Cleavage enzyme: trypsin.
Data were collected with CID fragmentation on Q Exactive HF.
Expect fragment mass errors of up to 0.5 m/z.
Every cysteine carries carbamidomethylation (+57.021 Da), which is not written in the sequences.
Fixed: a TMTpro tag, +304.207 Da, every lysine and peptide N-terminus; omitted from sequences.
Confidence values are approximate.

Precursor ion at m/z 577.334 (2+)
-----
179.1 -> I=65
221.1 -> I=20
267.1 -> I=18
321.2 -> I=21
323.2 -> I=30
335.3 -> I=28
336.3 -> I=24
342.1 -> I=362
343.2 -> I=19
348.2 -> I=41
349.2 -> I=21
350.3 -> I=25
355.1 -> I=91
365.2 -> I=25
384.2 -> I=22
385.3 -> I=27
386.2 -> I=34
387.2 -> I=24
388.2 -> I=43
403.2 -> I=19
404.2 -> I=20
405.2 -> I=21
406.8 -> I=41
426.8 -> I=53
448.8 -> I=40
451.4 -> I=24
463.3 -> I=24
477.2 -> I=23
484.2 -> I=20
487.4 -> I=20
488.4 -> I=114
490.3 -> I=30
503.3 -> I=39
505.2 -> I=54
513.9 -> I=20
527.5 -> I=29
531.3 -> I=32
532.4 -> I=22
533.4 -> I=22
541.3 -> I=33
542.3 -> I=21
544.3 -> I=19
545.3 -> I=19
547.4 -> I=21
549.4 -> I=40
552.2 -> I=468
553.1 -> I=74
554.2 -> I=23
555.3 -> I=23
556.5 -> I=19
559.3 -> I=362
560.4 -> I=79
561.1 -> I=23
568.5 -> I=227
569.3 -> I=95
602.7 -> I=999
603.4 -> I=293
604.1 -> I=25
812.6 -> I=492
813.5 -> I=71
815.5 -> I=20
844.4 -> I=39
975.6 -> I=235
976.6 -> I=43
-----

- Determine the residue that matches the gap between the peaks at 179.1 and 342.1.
  For a gap of 163.0, the match is tyrosine (Y), with residue mass 163.1.

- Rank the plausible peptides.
    VVVPIYC (highly likely, 95%)

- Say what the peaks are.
  y1 = 179.1 | y2 = 342.1 | b2 = 503.3 | y4 = 552.2 | y4+i = 553.1 | p-H2O(2+) = 568.5 | b5 = 812.6 | b5+i = 813.5 | b6 = 975.6 | b6+i = 976.6

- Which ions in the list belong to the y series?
  y1, y2 and y4.